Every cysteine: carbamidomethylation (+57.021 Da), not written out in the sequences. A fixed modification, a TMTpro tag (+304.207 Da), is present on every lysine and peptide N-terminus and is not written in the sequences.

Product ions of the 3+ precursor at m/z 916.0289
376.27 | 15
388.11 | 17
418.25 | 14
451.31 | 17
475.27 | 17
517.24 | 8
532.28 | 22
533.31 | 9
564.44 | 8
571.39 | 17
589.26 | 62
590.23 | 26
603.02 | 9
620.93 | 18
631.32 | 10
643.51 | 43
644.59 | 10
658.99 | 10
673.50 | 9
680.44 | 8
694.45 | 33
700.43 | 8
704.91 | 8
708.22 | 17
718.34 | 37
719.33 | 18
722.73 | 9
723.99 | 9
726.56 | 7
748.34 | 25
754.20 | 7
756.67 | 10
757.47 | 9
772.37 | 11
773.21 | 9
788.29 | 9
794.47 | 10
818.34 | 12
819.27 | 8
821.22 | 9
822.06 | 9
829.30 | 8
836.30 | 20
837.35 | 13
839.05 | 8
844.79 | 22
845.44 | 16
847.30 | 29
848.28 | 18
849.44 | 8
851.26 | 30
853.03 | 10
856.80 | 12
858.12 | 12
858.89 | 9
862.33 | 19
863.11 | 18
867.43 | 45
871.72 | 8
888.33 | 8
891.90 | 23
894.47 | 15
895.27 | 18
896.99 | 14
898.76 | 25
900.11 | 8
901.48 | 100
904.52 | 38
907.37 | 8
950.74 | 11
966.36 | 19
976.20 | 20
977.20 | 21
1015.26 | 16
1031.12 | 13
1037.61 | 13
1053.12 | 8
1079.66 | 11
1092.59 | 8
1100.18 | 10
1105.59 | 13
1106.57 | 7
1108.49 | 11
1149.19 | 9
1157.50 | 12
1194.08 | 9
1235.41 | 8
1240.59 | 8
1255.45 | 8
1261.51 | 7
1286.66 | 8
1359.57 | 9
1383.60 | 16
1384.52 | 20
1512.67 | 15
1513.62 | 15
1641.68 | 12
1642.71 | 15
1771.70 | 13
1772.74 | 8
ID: AGPLGGS[+79.9663]S[+79.9663]YEEEEEEEGGGGGER
Est. probability: 0.70
Lower-ranked matches: AGPLGGSS[+79.9663]Y[+79.9663]EEEEEEEGGGGGER (0.15); AGPLGGS[+79.9663]SY[+79.9663]EEEEEEEGGGGGER (0.10)
Protein match: Nectin-1 (Nectin1, Q9JKF6); Location: 427-449
Fragment matches, taking the likeliest candidate:
376.27	b(1)
418.25	y(4)
475.27	y(5)
532.28	y(6)
533.31	y(6) 13C
589.26	y(7)
590.23	y(7) 13C
643.51	b(4)
644.59	b(4) 13C
700.43	b(5)
718.34	y(8)
719.33	y(8) 13C
772.37	b(12)-H3PO4 2+
829.30	y(9)-H2O
847.30	y(9)
848.28	y(9) 13C
901.48	b(14)-H3PO4 2+
1079.66	b(16) 2+
1105.59	y(11)
1106.57	y(11) 13C
1157.50	y(21) 2+
1286.66	b(22) 2+
1383.60	b(10)
1512.67	b(11)
1513.62	b(11) 13C
1641.68	b(12)
1642.71	b(12) 13C

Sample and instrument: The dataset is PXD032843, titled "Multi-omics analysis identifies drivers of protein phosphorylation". The sample comes from Mus musculus. The sample: strain: Collaborative Cross strains (mixed in multiplex); material: kidney; treatment: fasted 6 hours; extract: Fe-NTA phosphopeptide enrichment; multiplexed samples: male and female mice of 58 Collaborative Cross strains plus pooled reference. Proteins were proteolysed with trypsin. Note that fragmentation was by CID. Expect fragment mass errors of up to 0.5 m/z.